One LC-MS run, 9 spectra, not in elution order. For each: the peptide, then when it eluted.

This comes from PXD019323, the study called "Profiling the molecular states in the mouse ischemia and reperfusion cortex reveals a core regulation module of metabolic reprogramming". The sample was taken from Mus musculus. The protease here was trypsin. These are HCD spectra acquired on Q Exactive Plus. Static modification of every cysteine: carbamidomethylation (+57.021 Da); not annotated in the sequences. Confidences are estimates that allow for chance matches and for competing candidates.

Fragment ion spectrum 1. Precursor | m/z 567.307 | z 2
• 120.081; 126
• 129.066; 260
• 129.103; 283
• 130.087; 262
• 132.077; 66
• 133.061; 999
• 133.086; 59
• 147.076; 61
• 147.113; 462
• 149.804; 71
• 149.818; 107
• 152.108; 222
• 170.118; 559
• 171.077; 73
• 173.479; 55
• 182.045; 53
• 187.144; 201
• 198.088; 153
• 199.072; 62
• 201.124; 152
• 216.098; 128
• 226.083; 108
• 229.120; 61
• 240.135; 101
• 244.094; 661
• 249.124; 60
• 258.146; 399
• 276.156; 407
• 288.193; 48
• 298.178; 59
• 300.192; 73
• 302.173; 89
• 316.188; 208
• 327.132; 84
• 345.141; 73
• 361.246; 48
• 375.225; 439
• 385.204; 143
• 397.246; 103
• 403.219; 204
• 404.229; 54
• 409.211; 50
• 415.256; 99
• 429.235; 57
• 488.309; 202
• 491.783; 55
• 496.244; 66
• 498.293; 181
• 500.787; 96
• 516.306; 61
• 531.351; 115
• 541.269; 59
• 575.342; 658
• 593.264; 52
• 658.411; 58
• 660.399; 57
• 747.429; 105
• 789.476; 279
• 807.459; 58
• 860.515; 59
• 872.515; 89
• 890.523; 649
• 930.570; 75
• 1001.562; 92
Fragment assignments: {"129.103": "y1-18", "130.087": "y1-17", "147.113": "y1", "201.124": "internal SI", "216.098": "a2", "226.083": "b2-18", "229.120": "internal VE", "244.094": "b2", "258.146": "y2-18", "276.156": "y2", "288.193": "internal TK(+86.04)-28", "298.178": "internal TK(+86.04)-18", "300.192": "internal SIV", "302.173": "internal K(+86.04)S", "316.188": "internal TK(+86.04)", "327.132": "b3-18", "345.141": "b3", "375.225": "y3", "397.246": "internal K(+86.04)SI-18", "403.219": "internal TK(+86.04)S", "415.256": "internal K(+86.04)SI", "429.235": "internal SIVE", "488.309": "y4", "500.787": "y8-18^2+", "516.306": "internal TK(+86.04)SI", "541.269": "b4-18", "575.342": "y5", "789.476": "y6", "872.515": "y7-18", "890.523": "y7", "1001.562": "y8-17"}
Top hit: DQTK(+86.04)SIVEK (very likely, 90%)
RT: 14.8 min

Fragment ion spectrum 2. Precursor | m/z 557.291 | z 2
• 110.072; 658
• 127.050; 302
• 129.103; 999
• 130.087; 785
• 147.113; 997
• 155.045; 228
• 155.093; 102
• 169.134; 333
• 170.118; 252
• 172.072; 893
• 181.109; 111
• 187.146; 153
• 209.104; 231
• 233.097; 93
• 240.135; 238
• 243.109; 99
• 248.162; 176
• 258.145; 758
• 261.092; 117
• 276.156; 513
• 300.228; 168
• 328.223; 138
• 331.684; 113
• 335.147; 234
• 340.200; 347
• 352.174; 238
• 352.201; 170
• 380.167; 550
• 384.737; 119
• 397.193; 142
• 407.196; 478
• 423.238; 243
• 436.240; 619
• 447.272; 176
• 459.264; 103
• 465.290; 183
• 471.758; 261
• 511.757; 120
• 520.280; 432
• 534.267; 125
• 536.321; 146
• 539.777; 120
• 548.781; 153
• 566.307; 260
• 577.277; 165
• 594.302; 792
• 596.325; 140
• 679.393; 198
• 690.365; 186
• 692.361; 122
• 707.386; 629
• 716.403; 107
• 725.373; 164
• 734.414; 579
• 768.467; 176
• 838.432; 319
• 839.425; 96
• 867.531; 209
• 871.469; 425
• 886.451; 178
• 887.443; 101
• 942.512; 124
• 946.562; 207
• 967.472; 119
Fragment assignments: {"110.072": "H immonium", "129.103": "y1-18", "130.087": "y1-17", "147.113": "y1", "155.045": "b2-17", "172.072": "b2", "181.109": "internal AH-28", "209.104": "internal AH", "233.097": "internal ME-28", "243.109": "b3", "258.145": "y2-18", "261.092": "internal ME", "276.156": "y2", "300.228": "internal K(+86.04)I-28", "328.223": "internal K(+86.04)I", "352.174": "a4", "352.201": "internal HK(+86.04)", "380.167": "b4", "407.196": "y3", "423.238": "internal AHK(+86.04)", "436.240": "y6^2+", "459.264": "internal K(+86.04)IM", "471.758": "y7^2+", "520.280": "y4", "536.321": "internal AHK(+86.04)I", "548.781": "prec-17^2+", "566.307": "a5", "577.277": "b5-17", "594.302": "b5", "596.325": "internal HK(+86.04)IM", "679.393": "a6", "690.365": "b6-17", "707.386": "b6", "716.403": "y5-18", "734.414": "y5", "838.432": "b7", "871.469": "y6", "942.512": "y7", "967.472": "b8"}
Top hit: GNAHK(+86.04)IMEK (very likely, 90%)
RT: 7.4 min

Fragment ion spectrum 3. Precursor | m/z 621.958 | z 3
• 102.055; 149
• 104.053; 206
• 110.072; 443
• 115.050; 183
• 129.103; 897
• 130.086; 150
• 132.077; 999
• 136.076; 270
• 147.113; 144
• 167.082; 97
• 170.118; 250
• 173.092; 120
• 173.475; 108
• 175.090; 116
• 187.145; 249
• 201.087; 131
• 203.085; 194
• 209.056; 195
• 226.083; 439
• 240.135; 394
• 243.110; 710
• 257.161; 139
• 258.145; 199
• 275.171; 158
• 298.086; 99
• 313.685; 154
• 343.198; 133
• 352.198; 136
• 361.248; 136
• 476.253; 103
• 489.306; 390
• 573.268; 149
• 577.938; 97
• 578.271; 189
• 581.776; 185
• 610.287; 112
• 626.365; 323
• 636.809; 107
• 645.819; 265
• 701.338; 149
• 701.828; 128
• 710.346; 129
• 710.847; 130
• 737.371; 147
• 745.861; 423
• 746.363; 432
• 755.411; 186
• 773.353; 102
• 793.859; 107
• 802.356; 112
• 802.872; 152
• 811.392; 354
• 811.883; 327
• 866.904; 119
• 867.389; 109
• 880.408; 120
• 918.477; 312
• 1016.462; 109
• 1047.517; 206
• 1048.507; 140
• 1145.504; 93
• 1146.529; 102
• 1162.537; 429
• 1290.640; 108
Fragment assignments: {"102.055": "E immonium", "104.053": "M immonium", "110.072": "H immonium", "129.103": "y1-18", "130.086": "y1-17", "136.076": "Y immonium", "147.113": "y1", "173.092": "internal AE-28", "175.090": "internal MA-28", "201.087": "internal AE", "203.085": "internal MA", "226.083": "b2-17", "243.110": "b2", "257.161": "y2-18", "258.145": "y2-17", "275.171": "y2", "313.685": "y4^2+", "343.198": "internal K(+86.04)Q", "352.198": "internal HK(+86.04)", "489.306": "y3", "573.268": "y8-17^2+", "581.776": "y8^2+", "626.365": "y4", "636.809": "y9-18^2+", "645.819": "y9^2+", "701.338": "y10-18^2+", "701.828": "y10-17^2+", "710.346": "y10^2+", "710.847": "y10^2+ M+1", "745.861": "y11^2+", "746.363": "y11^2+ M+1", "755.411": "y5", "802.872": "y12-17^2+", "811.392": "y12^2+", "866.904": "y13-17^2+", "918.477": "y6", "1047.517": "y7", "1145.504": "y8-17", "1162.537": "y8", "1290.640": "y9"}
Top hit: NQMAEKDEYEHK(+86.04)QK (very likely, 90%)
RT: 6.6 min

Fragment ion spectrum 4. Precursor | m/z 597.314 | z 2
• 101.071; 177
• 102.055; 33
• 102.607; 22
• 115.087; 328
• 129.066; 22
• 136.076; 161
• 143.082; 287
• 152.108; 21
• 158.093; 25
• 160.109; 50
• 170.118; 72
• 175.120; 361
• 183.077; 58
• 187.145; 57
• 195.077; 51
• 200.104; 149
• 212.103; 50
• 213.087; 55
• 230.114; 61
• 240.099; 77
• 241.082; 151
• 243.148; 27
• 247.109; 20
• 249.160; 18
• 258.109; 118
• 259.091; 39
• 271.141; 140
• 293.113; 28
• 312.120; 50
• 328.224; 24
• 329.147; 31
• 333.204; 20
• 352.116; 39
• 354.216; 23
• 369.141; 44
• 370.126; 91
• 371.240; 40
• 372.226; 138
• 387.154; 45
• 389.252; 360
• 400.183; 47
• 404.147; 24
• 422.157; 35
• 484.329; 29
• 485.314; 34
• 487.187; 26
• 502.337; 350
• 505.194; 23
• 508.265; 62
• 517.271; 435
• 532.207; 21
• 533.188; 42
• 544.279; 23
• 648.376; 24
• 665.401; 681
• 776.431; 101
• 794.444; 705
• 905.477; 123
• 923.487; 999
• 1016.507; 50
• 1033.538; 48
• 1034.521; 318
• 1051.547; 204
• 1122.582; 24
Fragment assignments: {"101.071": "Q immonium", "102.055": "E immonium", "115.087": "a2", "136.076": "Y immonium", "143.082": "b2", "158.093": "y1-17", "175.120": "y1", "200.104": "internal AQ", "230.114": "internal QE-28", "240.099": "internal QE-18", "241.082": "internal EE-18", "243.148": "a3", "258.109": "internal QE", "259.091": "internal EE", "271.141": "b3", "293.113": "internal EY", "328.224": "internal IK(+86.04)", "329.147": "internal AQE", "333.204": "y4^2+", "369.141": "internal QEE-18", "371.240": "y2-18", "372.226": "y2-17", "387.154": "internal QEE", "389.252": "y2", "400.183": "b4", "404.147": "internal EEY-18", "422.157": "internal EEY", "484.329": "y3-18", "485.314": "y3-17", "502.337": "y3", "517.271": "y7-18^2+", "648.376": "y4-17", "665.401": "y4", "776.431": "y5-18", "794.444": "y5", "905.477": "y6-18", "923.487": "y6", "1033.538": "y7-18", "1034.521": "y7-17", "1051.547": "y7", "1122.582": "y8"}
Top hit: AAQEEYIK(+86.04)R (very likely, 90%)
RT: 13.0 min

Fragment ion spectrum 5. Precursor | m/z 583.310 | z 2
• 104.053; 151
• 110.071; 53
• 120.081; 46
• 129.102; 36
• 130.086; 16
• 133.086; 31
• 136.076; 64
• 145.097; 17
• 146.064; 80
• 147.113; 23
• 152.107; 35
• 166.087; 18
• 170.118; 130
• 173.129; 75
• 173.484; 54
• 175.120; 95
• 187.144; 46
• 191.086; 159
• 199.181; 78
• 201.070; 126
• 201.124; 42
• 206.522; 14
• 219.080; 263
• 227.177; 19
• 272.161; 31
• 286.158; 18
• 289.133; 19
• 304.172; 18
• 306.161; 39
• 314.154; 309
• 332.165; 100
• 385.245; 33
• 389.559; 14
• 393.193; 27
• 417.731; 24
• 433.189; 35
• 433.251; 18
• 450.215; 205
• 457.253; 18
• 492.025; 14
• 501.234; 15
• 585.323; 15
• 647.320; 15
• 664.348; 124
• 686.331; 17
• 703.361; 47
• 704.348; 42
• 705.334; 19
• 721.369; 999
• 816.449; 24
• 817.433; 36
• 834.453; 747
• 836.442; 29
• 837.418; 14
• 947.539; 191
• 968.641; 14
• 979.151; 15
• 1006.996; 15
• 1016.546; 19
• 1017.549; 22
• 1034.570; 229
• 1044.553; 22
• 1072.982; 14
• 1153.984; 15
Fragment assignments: {"104.053": "M immonium", "173.129": "internal SI-28", "175.120": "y1", "191.086": "a2", "199.181": "internal IL-28", "201.070": "b2-18", "201.124": "internal SI", "219.080": "b2", "227.177": "internal IL", "272.161": "internal GK(+86.04)", "289.133": "y2-17", "304.172": "a3", "306.161": "y2", "314.154": "b3-18", "332.165": "b3", "385.245": "internal LGK(+86.04)", "393.193": "y3", "417.731": "y7^2+", "433.189": "y4-17", "450.215": "y4", "647.320": "y5-17", "664.348": "y5", "703.361": "y6-18", "704.348": "y6-17", "721.369": "y6", "816.449": "y7-18", "817.433": "y7-17", "834.453": "y7", "947.539": "y8", "1017.549": "y9-17", "1034.570": "y9"}
Top hit: MSILGK(+86.04)GSMR (very likely, 90%)
RT: 26.1 min

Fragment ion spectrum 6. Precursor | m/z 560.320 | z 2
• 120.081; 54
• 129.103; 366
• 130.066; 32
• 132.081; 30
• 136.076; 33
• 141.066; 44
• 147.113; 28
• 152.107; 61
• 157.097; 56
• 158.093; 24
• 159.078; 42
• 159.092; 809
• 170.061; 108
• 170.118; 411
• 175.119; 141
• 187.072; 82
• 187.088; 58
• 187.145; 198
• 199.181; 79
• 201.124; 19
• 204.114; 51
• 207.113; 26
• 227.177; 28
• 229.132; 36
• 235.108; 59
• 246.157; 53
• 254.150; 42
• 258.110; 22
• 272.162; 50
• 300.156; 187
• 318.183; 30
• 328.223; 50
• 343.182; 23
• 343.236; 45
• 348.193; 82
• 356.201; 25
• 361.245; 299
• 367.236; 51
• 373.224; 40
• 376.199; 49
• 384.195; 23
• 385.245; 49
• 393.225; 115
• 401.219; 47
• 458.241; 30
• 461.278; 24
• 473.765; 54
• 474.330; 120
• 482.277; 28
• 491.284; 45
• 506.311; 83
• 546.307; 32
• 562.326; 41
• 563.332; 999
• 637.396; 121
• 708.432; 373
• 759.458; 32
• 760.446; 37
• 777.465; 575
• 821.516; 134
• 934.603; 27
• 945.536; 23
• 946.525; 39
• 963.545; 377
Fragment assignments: {"120.081": "F immonium", "129.103": "a2", "157.097": "b2", "158.093": "y1-17", "159.092": "W immonium", "175.119": "y1", "229.132": "y2-17", "246.157": "y2", "272.162": "internal K(+86.04)G", "318.183": "internal GLF", "343.182": "b3", "373.224": "internal WK(+86.04)-28", "376.199": "y3-17", "385.245": "internal K(+86.04)GL", "393.225": "y3", "401.219": "internal WK(+86.04)", "458.241": "internal WK(+86.04)G", "473.765": "y7-17^2+", "482.277": "y7^2+", "506.311": "y4", "546.307": "y5-17", "563.332": "y5", "760.446": "y6-17", "777.465": "y6", "946.525": "y7-17", "963.545": "y7"}
Top hit: GVWK(+86.04)GLFAR (very likely, 90%)
RT: 35.6 min

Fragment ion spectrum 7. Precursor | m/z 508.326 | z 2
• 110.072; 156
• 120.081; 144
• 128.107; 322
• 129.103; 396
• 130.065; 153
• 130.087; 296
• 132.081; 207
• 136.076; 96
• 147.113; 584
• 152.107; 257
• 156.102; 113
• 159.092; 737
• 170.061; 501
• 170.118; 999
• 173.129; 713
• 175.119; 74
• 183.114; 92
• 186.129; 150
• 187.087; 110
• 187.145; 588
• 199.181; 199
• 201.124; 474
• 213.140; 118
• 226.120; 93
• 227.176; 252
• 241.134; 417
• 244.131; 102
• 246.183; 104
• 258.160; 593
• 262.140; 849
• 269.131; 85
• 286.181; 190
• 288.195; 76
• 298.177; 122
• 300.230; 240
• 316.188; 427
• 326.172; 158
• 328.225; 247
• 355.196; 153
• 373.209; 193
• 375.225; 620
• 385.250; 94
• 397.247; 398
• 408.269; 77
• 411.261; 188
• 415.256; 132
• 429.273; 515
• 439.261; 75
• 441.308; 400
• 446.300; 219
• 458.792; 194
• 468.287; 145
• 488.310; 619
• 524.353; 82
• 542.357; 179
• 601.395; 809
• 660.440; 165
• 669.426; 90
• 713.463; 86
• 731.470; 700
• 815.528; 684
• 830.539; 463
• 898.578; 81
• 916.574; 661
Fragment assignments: {"129.103": "y1-18", "130.087": "y1-17", "147.113": "y1", "173.129": "a2", "183.114": "b2-18", "201.124": "b2", "244.131": "y2-18", "262.140": "y2", "375.225": "y3", "397.247": "b3-18", "408.269": "y6^2+", "411.261": "internal TK(+86.04)L-18", "415.256": "b3", "429.273": "internal TK(+86.04)L", "441.308": "internal K(+86.04)LL", "458.792": "y7^2+", "488.310": "y4", "542.357": "internal TK(+86.04)LL", "601.395": "y5", "815.528": "y6", "916.574": "y7"}
Top hit: VTK(+86.04)LLLDK (very likely, 90%)
RT: 25.2 min

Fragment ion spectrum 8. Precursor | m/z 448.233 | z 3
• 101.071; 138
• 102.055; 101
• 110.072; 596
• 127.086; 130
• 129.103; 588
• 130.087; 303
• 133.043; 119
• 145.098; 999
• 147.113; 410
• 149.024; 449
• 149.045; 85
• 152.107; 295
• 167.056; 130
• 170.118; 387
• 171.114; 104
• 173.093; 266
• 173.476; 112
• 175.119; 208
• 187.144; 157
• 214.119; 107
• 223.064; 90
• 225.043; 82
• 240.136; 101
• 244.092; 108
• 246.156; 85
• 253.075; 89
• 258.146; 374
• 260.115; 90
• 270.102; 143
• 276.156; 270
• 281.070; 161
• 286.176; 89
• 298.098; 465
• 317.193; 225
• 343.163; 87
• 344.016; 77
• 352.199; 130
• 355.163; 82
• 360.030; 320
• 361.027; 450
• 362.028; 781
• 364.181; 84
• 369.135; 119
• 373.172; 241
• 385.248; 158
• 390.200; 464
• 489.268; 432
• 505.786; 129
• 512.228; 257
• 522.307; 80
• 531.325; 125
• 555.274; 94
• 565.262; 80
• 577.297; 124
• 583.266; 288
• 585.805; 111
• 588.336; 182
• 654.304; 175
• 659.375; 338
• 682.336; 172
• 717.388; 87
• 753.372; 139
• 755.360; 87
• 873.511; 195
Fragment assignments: {"102.055": "E immonium", "110.072": "H immonium", "129.103": "y1-18", "130.087": "y1-17", "133.043": "C(cam) immonium", "145.098": "a2", "147.113": "y1", "173.093": "b2", "258.146": "y2-18", "276.156": "y2", "343.163": "internal VNE", "369.135": "internal ACH", "373.172": "y3-17", "385.248": "internal K(+86.04)AV", "390.200": "y3", "489.268": "y4", "505.786": "y8^2+", "512.228": "internal CHK(+86.04)", "522.307": "internal HK(+86.04)AV", "583.266": "internal ACHK(+86.04)", "585.805": "y9^2+", "588.336": "y5", "659.375": "y6", "755.360": "b6", "873.511": "y7"}
Top hit: TACHK(+86.04)AVVNEK (very likely, 90%)
RT: 6.7 min

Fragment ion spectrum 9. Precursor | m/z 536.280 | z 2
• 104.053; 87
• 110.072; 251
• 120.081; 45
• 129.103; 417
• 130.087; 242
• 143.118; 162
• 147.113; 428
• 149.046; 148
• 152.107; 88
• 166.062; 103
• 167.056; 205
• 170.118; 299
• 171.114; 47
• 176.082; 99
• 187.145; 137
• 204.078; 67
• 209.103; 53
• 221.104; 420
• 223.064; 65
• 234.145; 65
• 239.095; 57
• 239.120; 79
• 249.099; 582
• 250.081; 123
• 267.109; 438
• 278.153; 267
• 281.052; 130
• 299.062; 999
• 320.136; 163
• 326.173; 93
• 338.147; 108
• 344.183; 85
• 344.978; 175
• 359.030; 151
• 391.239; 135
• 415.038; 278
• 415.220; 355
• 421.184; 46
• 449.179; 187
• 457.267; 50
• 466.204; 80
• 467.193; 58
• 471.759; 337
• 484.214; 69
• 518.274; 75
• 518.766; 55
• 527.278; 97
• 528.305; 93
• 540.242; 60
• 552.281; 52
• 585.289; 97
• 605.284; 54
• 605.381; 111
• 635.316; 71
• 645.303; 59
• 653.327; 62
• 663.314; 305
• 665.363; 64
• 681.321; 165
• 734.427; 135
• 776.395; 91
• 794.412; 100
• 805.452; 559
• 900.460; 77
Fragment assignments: {"104.053": "M immonium", "110.072": "H immonium", "129.103": "y1-18", "130.087": "y1-17", "147.113": "y1", "209.103": "internal HA", "249.099": "b2-18", "267.109": "b2", "278.153": "y2", "320.136": "b3-18", "326.173": "internal EK(+86.04)-18", "338.147": "b3", "344.183": "internal EK(+86.04)", "391.239": "y3", "415.220": "internal AEK(+86.04)", "449.179": "b4-18", "457.267": "internal EK(+86.04)L", "467.193": "b4", "471.759": "y7^2+", "527.278": "prec-18^2+", "528.305": "internal AEK(+86.04)L", "552.281": "internal HAEK(+86.04)", "653.327": "a5", "663.314": "b5-18", "681.321": "b5", "776.395": "b6-18", "794.412": "b6", "805.452": "y6"}
Top hit: EHAEK(+86.04)LMK (very likely, 90%)
RT: 9.1 min